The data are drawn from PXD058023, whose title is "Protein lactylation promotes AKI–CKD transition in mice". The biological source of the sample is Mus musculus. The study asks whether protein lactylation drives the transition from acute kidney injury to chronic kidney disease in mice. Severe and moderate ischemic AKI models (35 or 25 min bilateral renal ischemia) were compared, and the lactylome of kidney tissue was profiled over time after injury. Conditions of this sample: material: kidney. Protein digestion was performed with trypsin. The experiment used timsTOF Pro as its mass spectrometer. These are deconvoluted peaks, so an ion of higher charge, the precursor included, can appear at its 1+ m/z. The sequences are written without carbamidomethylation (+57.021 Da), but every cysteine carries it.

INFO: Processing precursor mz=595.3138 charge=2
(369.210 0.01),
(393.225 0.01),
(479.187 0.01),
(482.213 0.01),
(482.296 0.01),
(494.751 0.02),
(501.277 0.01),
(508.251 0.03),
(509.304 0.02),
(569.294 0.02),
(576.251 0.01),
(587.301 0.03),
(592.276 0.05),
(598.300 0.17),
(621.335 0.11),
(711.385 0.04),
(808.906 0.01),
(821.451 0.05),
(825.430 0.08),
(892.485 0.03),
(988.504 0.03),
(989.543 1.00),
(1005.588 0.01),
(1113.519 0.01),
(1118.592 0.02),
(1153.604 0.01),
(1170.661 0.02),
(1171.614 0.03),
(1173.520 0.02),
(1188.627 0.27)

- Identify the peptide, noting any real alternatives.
  AEPAK(+72.02)IDAFR (90%)

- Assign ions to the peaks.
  [(989.54, "y8"), (621.34, "y5"), (821.45, "y6"), (892.49, "y7"), (508.25, "y4"), (1118.59, "y9"), (569.29, "b5"), (393.23, "y3"), (482.30, "int PAK(+72.02)I")]

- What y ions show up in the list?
  y3, y4, y5, y6, y7, y8 and y9.

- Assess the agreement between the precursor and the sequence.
  Theoretical m/z = 595.3142, thus error = -0.7 ppm.